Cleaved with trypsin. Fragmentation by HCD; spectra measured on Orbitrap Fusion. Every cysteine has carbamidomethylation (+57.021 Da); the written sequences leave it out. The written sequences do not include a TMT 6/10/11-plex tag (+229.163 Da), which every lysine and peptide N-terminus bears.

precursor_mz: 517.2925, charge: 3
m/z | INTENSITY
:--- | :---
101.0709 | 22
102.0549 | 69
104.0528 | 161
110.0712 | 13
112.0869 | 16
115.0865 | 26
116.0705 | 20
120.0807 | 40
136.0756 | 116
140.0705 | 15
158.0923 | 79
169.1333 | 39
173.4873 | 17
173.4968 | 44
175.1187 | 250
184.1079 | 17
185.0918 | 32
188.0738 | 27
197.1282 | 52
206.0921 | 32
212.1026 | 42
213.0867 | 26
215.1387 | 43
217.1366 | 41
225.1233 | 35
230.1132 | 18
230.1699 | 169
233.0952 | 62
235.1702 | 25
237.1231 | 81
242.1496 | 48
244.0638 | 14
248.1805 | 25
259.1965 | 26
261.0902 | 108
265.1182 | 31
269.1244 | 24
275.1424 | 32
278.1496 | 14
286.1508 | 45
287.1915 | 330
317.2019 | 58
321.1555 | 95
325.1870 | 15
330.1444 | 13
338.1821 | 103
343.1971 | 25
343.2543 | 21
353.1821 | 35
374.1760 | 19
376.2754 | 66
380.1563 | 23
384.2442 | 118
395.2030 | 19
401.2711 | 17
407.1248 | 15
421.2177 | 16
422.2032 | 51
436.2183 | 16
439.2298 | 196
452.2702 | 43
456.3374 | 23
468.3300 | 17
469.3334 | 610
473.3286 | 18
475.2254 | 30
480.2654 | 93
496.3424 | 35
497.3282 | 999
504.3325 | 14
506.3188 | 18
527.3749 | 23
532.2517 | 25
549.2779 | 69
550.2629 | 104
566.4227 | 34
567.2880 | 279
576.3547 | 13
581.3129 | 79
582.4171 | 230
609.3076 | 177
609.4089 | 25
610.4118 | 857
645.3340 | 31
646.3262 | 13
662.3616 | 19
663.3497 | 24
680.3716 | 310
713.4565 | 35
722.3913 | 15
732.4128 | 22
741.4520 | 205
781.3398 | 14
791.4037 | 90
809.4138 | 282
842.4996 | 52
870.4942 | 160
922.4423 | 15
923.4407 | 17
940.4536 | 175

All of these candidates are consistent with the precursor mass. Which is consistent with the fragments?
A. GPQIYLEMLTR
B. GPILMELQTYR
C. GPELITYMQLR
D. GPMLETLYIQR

The answer is B.

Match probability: 99%
Peak assignments: {"497.3282": "b3", "610.4118": "b4", "469.3334": "a3", "287.1915": "b1", "680.3716": "y5", "809.4138": "y6", "567.2880": "y4", "175.1187": "y1", "582.4171": "a4", "741.4520": "b5", "439.2298": "y3", "940.4536": "y7", "230.1699": "cleaved tag", "104.0528": "M immonium", "870.4942": "b6", "384.2442": "b2", "136.0756": "Y immonium", "261.0902": "internal-ME", "550.2629": "y4-17", "338.1821": "y2", "321.1555": "y2-17", "791.4037": "y6-18", "237.1231": "internal-TY-28", "158.0923": "y1-17", "549.2779": "y4-18", "102.0549": "E immonium", "233.0952": "internal-ME-28", "842.4996": "a6", "422.2032": "y3-17", "242.1496": "internal-LQ", "212.1026": "internal-QT-18", "713.4565": "a5", "275.1424": "y4-18^2+", "265.1182": "internal-TY", "259.1965": "a1", "343.1971": "internal-LQT", "663.3497": "y5-17", "101.0709": "Q immonium", "374.1760": "internal-LME", "662.3616": "y5-18", "230.1132": "internal-QT", "923.4407": "y7-18 13C", "112.0869": "R-17 immonium", "421.2177": "y3-18", "922.4423": "y7-18", "325.1870": "internal-LQT-18"}